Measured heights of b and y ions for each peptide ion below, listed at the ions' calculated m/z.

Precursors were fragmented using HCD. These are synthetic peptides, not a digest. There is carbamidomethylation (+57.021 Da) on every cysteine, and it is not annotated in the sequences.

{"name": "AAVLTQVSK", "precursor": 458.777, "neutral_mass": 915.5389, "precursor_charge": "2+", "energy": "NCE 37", "moz": [845.509, 774.472, 675.404, 562.320, 461.272, 456.282, 355.234, 338.205, 333.213, 281.663, 242.150, 234.145, 147.113, 143.081], "I": [3.3, 19.7, 74.7, 100.0, 22.2, 0.3, 1.2, 1.2, 63.8, 0.3, 38.5, 61.5, 18.5, 78.5], "label": ["y8", "y7", "y6", "y5", "y4", "b5", "b4", "y6^2+", "y3", "y5^2+", "b3", "y2", "y1", "b2"]}

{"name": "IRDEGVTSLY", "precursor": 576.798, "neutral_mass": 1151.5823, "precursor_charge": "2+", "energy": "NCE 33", "moz": [971.516, 858.432, 771.400, 670.352, 571.283, 514.262, 486.261, 483.245, 429.719, 386.203, 385.219, 335.680, 295.165, 286.145, 270.192, 182.081], "I": [46.0, 100.0, 25.5, 46.0, 32.4, 7.7, 2.6, 1.0, 4.7, 4.3, 4.1, 4.7, 23.0, 1.7, 2.0, 64.4], "label": ["b9", "b8", "b7", "b6", "b5", "b4", "b9^2+", "y4", "b8^2+", "b7^2+", "b3", "b6^2+", "y2", "b5^2+", "b2", "y1"]}

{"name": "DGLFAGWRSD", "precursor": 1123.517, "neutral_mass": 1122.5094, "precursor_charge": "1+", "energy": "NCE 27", "moz": [1008.490, 990.479, 903.447, 691.316, 561.267, 433.208, 377.178, 286.140], "I": [100.0, 10.5, 9.0, 2.6, 1.6, 1.6, 1.9, 3.0], "label": ["y9", "b9", "b8", "y6", "b6", "b4", "y3", "b3"]}

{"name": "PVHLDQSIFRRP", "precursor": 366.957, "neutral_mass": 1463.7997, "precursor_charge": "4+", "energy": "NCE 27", "moz": [777.389, 690.357, 634.847, 575.341, 566.317, 562.298, 509.775, 456.590, 452.262, 450.586, 447.271, 423.567, 389.198, 388.232, 377.880, 345.682, 344.716, 334.187, 288.174, 281.653, 272.172, 224.139, 214.640, 197.128, 167.597, 116.071], "I": [0.7, 0.8, 5.0, 0.5, 55.8, 4.9, 96.4, 34.3, 100.0, 4.2, 2.5, 72.1, 0.8, 50.8, 2.5, 3.5, 11.1, 51.6, 6.6, 33.7, 3.4, 2.2, 0.4, 1.0, 9.3, 2.3], "label": ["b7", "b6", "y10^2+", "y4", "y9^2+", "b5", "y8^2+", "y11^3+", "y7^2+", "b11^3+", "b4", "y10^3+", "b7^2+", "y6^2+", "y9^3+", "b6^2+", "y5^2+", "b3", "y4^2+", "b5^2+", "y2", "b4^2+", "y3^2+", "b2", "b3^2+", "y1"]}